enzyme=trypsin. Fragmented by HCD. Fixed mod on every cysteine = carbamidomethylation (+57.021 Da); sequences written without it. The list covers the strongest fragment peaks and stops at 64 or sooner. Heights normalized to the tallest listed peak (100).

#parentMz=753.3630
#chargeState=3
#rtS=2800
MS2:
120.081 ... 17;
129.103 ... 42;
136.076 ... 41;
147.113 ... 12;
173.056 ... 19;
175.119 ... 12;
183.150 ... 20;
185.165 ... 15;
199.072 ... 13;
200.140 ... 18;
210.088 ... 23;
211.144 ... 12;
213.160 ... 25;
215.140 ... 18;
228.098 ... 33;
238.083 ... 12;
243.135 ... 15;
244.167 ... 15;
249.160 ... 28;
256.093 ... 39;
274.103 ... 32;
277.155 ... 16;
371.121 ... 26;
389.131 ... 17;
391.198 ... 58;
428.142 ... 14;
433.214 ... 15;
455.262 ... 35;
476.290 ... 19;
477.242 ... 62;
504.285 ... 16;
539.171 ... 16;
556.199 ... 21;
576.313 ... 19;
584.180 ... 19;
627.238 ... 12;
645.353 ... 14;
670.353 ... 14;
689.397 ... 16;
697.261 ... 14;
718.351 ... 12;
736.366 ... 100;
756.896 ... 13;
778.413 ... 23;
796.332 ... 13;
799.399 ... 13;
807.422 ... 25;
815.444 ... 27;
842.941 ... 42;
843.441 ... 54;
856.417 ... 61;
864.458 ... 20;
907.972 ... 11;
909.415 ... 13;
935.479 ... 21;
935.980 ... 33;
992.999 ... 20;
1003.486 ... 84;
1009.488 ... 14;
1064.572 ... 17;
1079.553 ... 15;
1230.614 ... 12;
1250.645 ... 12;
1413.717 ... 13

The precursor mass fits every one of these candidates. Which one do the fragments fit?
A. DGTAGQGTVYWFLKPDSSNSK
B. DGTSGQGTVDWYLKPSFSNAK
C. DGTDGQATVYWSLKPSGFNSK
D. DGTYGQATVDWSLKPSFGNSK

The answer is C. Compare the matched b and y ions: 5 for A, 4 for B, 14 for C and 8 for D.

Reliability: very strong
Explained peaks: 120.08 [immonium F] | 129.10 [y1-H2O] | 136.08 [immonium Y] | 147.11 [y1] | 173.06 [b2] | 256.09 [b3-H2O] | 274.10 [b3] | 371.12 [b4-H2O] | 389.13 [b4] | 428.14 [b5-H2O] | 477.24 [y4-H2O] | 556.20 [b6-H2O] | 627.24 [b7-H2O] | 718.35 [y7-H2O] | 736.37 [y7] | 756.90 [y13++] | 807.42 [y14++] | 842.94 [y15++] | 843.44 [y15++ isotope] | 864.46 [y8] | 935.48 [y17++] | 935.98 [y17++ isotope] | 993.00 [y18++] | 1064.57 [y10] | 1250.65 [y11] | 1413.72 [y12]